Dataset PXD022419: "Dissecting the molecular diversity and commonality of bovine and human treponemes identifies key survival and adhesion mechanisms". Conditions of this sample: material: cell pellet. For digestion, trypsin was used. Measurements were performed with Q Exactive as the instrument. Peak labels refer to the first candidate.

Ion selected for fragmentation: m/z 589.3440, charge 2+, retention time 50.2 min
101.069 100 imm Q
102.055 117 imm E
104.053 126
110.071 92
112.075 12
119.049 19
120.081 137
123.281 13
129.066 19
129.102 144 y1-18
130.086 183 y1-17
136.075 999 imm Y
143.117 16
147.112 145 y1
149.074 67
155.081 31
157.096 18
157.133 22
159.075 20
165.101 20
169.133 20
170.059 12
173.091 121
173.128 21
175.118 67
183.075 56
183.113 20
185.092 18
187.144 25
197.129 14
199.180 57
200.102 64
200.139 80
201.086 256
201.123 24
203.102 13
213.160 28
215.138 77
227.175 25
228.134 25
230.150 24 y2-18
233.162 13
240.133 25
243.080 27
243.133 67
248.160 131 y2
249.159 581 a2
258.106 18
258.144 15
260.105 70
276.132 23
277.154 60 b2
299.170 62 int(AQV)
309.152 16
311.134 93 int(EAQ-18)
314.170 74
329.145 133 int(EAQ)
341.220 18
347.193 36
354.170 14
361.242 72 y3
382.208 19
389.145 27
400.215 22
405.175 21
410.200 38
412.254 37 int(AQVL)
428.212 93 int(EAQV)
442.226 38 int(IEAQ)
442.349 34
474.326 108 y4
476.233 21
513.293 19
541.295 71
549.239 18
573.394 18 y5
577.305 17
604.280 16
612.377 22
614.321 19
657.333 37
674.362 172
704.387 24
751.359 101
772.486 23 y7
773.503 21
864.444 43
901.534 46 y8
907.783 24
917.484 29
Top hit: YIEAQVLITK
Assignment confidence: 99%
Next best: none
Modifications: none
Mass error: -1.7 ppm
Share of listed intensity explained: 53%
Backbone bonds with an ion: 7 of 9
Stretches of unproven order: Y1-I2, A4-Q5
Likely also present: AELLFQEAEK (2+, m/z 589.31): b2 201.09, b3 314.17, y3 347.19, y4 476.23, y6 751.36, y7 864.44